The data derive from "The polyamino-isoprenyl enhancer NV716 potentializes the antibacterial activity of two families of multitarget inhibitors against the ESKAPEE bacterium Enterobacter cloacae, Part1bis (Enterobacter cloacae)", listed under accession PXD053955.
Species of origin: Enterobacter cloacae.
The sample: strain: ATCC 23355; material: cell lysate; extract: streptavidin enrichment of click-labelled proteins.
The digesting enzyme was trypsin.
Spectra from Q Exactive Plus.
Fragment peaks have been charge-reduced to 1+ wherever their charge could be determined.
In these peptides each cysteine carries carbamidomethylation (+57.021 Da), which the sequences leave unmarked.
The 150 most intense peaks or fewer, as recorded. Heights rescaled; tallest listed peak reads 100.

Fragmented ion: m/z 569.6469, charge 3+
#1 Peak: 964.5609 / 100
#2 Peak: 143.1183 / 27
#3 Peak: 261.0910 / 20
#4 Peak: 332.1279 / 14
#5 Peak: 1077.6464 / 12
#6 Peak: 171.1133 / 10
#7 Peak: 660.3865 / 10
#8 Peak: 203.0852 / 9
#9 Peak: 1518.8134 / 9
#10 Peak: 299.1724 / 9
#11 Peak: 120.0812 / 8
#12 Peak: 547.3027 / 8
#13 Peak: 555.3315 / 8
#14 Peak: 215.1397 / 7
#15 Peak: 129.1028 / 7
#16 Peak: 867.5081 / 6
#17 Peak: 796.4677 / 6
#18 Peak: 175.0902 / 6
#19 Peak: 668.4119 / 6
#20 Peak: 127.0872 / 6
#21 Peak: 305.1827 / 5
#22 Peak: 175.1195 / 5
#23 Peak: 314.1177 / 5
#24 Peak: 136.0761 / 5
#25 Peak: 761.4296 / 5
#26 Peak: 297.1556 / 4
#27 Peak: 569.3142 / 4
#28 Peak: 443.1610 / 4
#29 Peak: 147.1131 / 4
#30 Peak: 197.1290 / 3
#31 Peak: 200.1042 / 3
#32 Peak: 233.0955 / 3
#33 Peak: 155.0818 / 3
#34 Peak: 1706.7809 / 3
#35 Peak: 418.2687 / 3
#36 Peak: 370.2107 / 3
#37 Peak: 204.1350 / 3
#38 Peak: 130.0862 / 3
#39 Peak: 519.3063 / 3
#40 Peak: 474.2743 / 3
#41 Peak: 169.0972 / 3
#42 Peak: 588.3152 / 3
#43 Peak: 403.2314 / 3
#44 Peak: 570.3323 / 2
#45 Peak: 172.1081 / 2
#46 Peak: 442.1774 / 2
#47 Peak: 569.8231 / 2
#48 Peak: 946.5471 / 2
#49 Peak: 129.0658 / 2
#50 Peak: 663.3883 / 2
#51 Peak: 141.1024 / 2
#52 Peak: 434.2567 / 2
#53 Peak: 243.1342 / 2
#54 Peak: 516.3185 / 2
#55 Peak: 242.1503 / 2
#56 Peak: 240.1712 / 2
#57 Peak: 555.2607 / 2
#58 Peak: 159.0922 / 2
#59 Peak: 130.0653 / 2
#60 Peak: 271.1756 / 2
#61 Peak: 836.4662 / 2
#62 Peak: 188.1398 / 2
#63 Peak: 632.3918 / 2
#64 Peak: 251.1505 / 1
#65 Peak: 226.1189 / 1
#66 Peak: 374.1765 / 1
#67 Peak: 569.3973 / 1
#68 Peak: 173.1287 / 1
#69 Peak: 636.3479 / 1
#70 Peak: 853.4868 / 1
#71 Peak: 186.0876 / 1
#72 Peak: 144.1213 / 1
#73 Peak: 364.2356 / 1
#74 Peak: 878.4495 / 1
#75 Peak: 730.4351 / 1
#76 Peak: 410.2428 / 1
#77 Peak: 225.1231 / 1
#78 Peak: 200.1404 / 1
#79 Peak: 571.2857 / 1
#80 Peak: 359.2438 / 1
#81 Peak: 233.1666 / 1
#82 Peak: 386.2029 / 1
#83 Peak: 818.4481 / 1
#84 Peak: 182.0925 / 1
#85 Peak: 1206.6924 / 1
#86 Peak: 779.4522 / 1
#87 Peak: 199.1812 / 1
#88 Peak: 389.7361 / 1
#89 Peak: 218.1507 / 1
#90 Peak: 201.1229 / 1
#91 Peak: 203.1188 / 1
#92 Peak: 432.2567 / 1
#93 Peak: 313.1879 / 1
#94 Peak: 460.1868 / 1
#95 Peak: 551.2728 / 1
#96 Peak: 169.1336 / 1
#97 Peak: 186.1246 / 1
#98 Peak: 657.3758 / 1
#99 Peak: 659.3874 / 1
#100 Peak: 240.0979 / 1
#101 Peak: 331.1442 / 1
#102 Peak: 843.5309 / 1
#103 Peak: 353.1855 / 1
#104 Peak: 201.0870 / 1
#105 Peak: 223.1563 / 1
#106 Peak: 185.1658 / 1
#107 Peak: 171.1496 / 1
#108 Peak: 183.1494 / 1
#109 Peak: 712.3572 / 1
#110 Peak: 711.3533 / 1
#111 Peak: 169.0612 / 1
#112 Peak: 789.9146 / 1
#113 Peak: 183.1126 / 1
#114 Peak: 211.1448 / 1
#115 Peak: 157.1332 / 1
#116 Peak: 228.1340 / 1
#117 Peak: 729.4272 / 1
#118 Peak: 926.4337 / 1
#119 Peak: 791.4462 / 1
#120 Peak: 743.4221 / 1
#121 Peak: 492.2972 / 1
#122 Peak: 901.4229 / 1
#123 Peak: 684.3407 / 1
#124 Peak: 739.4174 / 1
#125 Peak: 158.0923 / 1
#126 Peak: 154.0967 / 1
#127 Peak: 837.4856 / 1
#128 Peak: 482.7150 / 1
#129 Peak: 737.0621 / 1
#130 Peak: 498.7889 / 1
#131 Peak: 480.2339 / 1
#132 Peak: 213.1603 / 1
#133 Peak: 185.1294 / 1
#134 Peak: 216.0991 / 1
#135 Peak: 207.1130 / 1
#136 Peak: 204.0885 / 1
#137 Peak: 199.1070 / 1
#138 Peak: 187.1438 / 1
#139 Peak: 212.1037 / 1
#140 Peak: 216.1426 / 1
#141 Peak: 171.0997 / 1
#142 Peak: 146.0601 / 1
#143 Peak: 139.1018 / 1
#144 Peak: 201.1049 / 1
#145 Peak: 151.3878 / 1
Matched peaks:
m/z 129.1028: y1-H2O
m/z 130.0862: y1-NH3
m/z 141.1024: internal PA-CO
m/z 143.1183: a2
m/z 144.1213: a2 13C
m/z 147.1131: y1
m/z 169.0972: internal PA
m/z 171.1133: b2
m/z 172.1081: internal QA-CO
m/z 175.0902: internal AM-CO
m/z 183.1494: internal IP-CO
m/z 186.1246: y2-H2O
m/z 187.1438: internal IT-CO
m/z 197.1290: internal IT-H2O
m/z 200.1042: internal QA
m/z 201.1229: y4-NH3^2
m/z 203.0852: internal AM
m/z 204.0885: internal AM 13C
m/z 204.1350: y2
m/z 211.1448: internal IP
m/z 215.1397: internal IT
m/z 216.1426: internal IT 13C
m/z 223.1563: internal LH-CO
m/z 225.1231: internal EI-H2O
m/z 233.0955: internal ME-CO
m/z 242.1503: internal LQ
m/z 243.1342: internal EI
m/z 251.1505: internal LH
m/z 261.0910: internal ME
m/z 271.1756: a3
m/z 297.1556: internal PAQ
m/z 299.1724: b3
m/z 305.1827: y3
m/z 313.1879: internal LQA
m/z 314.1177: internal AME-H2O
m/z 331.1442: internal QAM
m/z 332.1279: internal AME
m/z 353.1855: b4-NH3
m/z 364.2356: internal LHI
m/z 370.2107: b4
m/z 374.1765: internal MEI
m/z 389.7361: y7-H2O^2
m/z 410.2428: internal IPAQ
m/z 418.2687: y4
m/z 434.2567: y8^2
m/z 460.1868: internal QAME
m/z 474.2743: y9-NH3^2
m/z 492.2972: internal QLHI
m/z 547.3027: internal PAQLH
m/z 555.3315: y5
m/z 660.3865: internal PAQLHI
m/z 668.4119: y6
m/z 796.4677: y7
m/z 867.5081: y8
m/z 946.5471: y9-H2O
m/z 964.5609: y9
m/z 1077.6464: y10
m/z 1206.6924: y11
m/z 1518.8134: y14-H2O
Proposed sequence: GLQAMEIPAQLHITGK
Probability correct: 0.99
Modified residues: none | Matched intensity: 74%